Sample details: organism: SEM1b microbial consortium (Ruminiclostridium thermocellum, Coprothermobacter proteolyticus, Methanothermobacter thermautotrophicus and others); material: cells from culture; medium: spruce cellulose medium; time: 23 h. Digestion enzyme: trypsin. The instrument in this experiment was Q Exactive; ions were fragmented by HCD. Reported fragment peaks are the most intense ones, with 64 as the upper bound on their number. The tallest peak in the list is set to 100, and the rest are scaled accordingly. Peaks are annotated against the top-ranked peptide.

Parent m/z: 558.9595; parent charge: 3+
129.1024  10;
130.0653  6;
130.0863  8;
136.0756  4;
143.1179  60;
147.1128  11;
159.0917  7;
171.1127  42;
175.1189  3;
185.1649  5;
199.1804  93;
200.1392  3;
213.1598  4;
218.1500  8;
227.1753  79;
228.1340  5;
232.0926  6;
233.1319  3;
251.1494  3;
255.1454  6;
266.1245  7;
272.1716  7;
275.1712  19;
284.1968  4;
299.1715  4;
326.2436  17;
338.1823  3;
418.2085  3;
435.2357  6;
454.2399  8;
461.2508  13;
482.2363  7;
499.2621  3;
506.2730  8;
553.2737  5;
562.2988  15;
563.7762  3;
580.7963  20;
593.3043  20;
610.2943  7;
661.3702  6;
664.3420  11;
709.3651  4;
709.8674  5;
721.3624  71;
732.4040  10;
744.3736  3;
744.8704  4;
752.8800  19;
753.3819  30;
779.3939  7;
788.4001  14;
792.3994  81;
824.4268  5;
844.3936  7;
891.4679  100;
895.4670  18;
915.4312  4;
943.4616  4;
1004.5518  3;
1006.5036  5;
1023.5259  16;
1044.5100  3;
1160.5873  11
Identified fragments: {"y1-H2O": 129.10, "y1-NH3": 130.09, "Imm-Y": 136.08, "a2": 143.12, "y1": 147.11, "Imm-W": 159.09, "b2": 171.11, "y2-H2O": 200.14, "y2": 218.15, "SGS internal": 232.09, "y3": 275.17, "SIH internal": 338.18, "y4": 461.25, "y5": 562.30, "y10²⁺": 580.80, "y6": 661.37, "y13²⁺": 709.37, "y13²⁺ 13C": 709.87, "y7": 732.40, "y14-NH3²⁺": 744.37, "y14-NH3²⁺ 13C": 744.87, "y14²⁺": 752.88, "y14²⁺ 13C": 753.38, "y15-H2O²⁺": 779.39, "y15²⁺": 788.40, "y8": 895.47, "b9": 943.46, "y9-NH3": 1006.50, "y9": 1023.53, "y10": 1160.59}
Peptide call: VASGSIHQYAVTWGAK
Reliability: very strong, 99%
Modifications: none; Formula: C76H115N21O22; Calculated mass: 1673.8526 Da; Matched intensity: 39%; Bonds covered: 13 of 15; Source protein: Aminotransferase (Cthe_2793, A3DJ63); Precursor neutral mass: 1673.857 Da
Probably co-isolated: LIVAGASAYPR (2+, m/z 559.32): y1 175.12, b2 227.18, y2 272.17, b3 326.24, y3 435.24, y4 506.27, y5 593.30, y6 664.34, y7 721.36, y8 792.40, y9 891.47, y10 1004.55